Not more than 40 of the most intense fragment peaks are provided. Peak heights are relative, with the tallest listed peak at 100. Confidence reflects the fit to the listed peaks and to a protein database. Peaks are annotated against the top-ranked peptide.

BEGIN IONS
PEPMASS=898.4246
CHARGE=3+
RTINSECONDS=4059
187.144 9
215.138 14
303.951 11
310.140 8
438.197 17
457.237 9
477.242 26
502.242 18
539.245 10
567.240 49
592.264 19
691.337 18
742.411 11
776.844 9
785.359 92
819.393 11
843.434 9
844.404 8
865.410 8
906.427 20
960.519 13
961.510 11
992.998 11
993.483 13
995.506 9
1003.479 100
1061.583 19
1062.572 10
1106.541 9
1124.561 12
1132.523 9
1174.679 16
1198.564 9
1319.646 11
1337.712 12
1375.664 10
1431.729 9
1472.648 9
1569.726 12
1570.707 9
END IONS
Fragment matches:
- y4+, 477.242
- y5+ +D, 592.264
- y6+ +V, 691.337
- y7+ +Q, 819.393
- y8+ +S, 906.427
- y9+ +P, 1003.479
- y9++, 502.242
- y10+ +E, 1132.523
- y13+ +PDQ, 1472.648
- y14+ +P, 1569.726
- y14++, 785.359
- b2+ +TL, 215.138
- b9+, 995.506
- b10+ +E, 1124.561
- y14-NH3++, 776.844
- b8-NH3+, 865.410
- b10-H2O+, 1106.541
- a2+, 187.144
- int. PPD, 310.140
- int. PPDQ, 438.197
- int. PPDQE, 567.240
First choice: TLLGYGYNIEPPDQEPSQVDSQSR
Est. probability: 0.90
Alternatives: none
Modified residues: none | Mass error: -3.6 ppm | Bonds covered: 11 of 23 | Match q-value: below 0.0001 | From protein: Ryanodine receptor 1 (Ryr1, E9PZQ0) | Protein positions: 1046-1069 | Precursor neutral mass: 2692.252 Da

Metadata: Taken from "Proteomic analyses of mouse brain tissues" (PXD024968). In terms of species, the sample is from Mus musculus. Proteolysis: trypsin. For these measurements the instrument was Q Exactive HF and fragmentation was done by HCD.